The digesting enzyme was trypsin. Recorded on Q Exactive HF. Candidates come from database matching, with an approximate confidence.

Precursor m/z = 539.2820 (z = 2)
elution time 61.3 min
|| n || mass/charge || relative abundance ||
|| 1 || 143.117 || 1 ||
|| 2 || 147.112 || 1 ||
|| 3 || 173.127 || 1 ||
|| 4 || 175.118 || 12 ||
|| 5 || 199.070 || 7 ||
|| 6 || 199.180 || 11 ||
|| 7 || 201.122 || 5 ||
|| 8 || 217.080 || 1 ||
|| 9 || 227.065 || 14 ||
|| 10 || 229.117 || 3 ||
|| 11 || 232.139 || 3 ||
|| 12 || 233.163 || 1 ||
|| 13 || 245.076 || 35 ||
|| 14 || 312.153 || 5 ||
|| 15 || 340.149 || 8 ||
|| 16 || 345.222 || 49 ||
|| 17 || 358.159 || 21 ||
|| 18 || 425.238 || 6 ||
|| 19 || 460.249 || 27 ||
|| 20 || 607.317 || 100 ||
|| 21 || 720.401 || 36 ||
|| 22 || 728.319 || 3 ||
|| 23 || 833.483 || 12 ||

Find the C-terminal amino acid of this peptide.
Arginine (R)

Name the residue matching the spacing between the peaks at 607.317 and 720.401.
A difference of 113.084 is observed; it matches leucine or isoleucine (L/I), residue mass 113.084.

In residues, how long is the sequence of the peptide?
9 residues in total.

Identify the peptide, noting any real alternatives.
EDLIFDLGR
Conf.: 99%

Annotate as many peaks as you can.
{"175.118": "y1", "201.122": "internal DL-CO", "217.080": "a2", "227.065": "b2-H2O", "229.117": "internal DL", "232.139": "y2", "245.076": "b2", "340.149": "b3-H2O", "345.222": "y3", "358.159": "b3", "460.249": "y4", "607.317": "y5", "720.401": "y6", "833.483": "y7"}